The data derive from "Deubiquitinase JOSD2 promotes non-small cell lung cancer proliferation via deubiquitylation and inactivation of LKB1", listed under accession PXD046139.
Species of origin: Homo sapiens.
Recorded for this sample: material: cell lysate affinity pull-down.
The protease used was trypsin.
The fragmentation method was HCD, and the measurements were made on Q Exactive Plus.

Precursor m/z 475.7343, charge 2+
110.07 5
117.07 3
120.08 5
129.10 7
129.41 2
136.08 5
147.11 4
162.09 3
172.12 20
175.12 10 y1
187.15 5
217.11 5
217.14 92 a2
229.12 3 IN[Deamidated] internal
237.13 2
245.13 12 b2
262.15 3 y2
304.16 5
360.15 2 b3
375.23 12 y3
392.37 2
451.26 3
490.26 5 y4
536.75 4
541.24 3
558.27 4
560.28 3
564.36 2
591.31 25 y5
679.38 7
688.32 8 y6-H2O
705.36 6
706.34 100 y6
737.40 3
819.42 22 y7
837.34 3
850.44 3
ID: MIN[Deamidated]TDLSR
Match confidence: 99%
Modifications: deamidation on N3
Monoisotopic mass: 949.4539 Da
Intensity explained: 72%
Bond coverage: 7 of 7
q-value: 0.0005
Organism: Homo sapiens
Neutral mass: 949.454 Da
Residues the ladder does not order: none